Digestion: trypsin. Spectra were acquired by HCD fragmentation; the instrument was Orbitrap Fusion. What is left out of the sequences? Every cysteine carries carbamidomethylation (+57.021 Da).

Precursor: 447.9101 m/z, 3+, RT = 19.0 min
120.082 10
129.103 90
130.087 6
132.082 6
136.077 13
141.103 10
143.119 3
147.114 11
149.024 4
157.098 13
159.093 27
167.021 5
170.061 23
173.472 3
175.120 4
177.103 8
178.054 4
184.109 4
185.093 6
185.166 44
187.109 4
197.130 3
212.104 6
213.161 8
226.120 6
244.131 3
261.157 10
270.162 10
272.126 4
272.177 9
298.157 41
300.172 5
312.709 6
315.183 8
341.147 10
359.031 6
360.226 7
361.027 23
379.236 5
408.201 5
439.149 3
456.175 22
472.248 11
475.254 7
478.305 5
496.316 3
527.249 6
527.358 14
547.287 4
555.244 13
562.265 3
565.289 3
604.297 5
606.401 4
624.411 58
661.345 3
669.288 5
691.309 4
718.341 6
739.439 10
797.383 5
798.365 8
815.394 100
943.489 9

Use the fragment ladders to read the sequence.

Precursor m/z = 447.9101, charge = 3+, neutral mass = 1340.708 Da.

Starting from water plus a proton (19.018), the y series reads from the C-terminus:
y1 147.114: +128.096 = K
y2 261.157: +114.043 = N
y3 360.226: +99.069 = V
y4 475.254: +115.028 = D
y5 604.297: +129.043 = E
y6 718.341: +114.044 = N
y7 815.394: +97.053 = P
y8 943.489: +128.095 = K
MH+ minus the last y ion: 398.23 = a gap (residues unknown)

Sequence with mass gaps: [398.23 Da]KPNEDVNK.

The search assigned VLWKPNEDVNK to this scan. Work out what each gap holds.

398.23 = VLW (calculated 398.232)
Calculated mass 1340.709 Da; observed 1340.708 Da.

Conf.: 99%
Fragment annotation:
ion	m/z
y1 +K	147.114
y2 +N	261.157
y3 +V	360.226
y4 +D	475.254
y5 +E	604.297
y6 +N	718.341
y7 +P	815.394
y7 2+	408.201
y8 +K	943.489
y8 2+	472.248
y9 2+ +W	565.289
b2 +VL	213.161
y1-H2O	129.103
y1-NH3	130.087
y2-NH3	244.131
y7-H2O	797.383
y7-NH3	798.365
a2	185.166
int PNE	341.147
int PNED	456.175
int PNEDV	555.244
int PNEDVN	669.288
immonium W	159.093